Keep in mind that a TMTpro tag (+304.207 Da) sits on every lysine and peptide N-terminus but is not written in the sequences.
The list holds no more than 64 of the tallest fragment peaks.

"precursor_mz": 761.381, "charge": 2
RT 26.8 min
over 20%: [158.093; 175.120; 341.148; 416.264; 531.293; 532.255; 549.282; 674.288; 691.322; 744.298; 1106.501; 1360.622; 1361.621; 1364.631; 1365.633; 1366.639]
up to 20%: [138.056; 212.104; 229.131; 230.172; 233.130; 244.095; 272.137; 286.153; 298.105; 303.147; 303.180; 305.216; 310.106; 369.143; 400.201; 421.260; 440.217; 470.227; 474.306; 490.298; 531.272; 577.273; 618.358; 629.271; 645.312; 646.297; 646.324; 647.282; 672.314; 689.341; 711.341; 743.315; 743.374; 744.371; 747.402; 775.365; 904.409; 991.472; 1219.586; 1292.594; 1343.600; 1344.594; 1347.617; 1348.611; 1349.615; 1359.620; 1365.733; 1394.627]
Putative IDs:
1. GQQEEDDLQR (99%)
Mods: only the fixed ones
Theoretical neutral mass: 1520.7392 Da
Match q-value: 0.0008
Protein's organism: Mus musculus
Order not fixed by the main ion series: G1-Q2
Annotation: 158.093: y1-NH3+ | 175.120: y1+ | 286.153: y2-NH3+ | 303.180: y2+ | 305.216: whole tag | 416.264: y3+ | 490.298: b2+ | 531.293: y4+ | 618.358: b3+ | 646.324: y5+ | 747.402: b4+ | 775.365: y6+ | 904.409: y7+ | 991.472: b6+ | 1106.501: b7+ | 1219.586: b8+

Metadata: Species of origin: Mus musculus. Experimental condition: run type: fraction series; material: hippocampus; fraction: 9. Enzyme used for proteolysis: trypsin. Spectra were recorded on Orbitrap Exploris 480 using HCD fragmentation.